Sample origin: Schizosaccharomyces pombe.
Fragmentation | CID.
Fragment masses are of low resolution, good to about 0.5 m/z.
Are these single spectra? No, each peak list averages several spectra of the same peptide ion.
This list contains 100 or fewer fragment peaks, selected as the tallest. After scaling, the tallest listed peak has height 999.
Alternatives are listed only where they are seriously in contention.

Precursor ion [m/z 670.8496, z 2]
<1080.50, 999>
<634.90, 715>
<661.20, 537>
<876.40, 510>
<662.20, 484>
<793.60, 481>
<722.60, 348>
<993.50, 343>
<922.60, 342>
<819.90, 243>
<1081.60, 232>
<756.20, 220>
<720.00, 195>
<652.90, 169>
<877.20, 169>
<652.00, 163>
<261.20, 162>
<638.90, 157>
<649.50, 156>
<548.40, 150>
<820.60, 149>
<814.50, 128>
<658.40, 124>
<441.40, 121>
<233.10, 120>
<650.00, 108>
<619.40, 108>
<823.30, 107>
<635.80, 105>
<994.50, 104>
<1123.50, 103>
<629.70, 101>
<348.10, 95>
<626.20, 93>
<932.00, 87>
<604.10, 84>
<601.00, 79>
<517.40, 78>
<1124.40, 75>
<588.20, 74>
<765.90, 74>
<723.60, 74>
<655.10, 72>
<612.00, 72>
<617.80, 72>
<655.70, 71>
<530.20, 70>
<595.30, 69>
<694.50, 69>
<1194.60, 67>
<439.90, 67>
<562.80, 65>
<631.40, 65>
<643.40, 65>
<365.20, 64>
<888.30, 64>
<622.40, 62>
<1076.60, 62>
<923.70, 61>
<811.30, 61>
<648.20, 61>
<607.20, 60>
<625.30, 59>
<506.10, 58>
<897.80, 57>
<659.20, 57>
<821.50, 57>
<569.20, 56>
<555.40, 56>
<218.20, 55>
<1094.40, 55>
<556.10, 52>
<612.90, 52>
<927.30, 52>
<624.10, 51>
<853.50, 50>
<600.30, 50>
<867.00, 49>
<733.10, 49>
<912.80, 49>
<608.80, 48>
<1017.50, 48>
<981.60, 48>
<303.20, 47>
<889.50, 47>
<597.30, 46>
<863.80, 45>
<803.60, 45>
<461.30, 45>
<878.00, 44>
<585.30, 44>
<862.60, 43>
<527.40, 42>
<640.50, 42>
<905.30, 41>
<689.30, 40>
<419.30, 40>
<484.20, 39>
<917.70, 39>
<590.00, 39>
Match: M[Oxidation]ISAEAPFLFAK [high, 99%]
Modifications: oxidation on M1
Bonds covered: 8 of 11
Source protein: Transcriptional activator hap5 (hap5, P79007)
Location: 128-139
Protein's organism: Schizosaccharomyces pombe
Order not shown by the fragments: M1-I2, P7-L9
Matched peaks: y2 218.20; a2 233.10; b2 261.20; b3 348.10; y3 365.20; b4 419.30; b5 548.40; b6 619.40; y6 722.60; y6 isotope 723.60; y7 793.60; y8 922.60; y8 isotope 923.70; y9 993.50; y9 isotope 994.50; y10 1080.50; y10 isotope 1081.60; b10 1123.50; b10 isotope 1124.40; b11 1194.60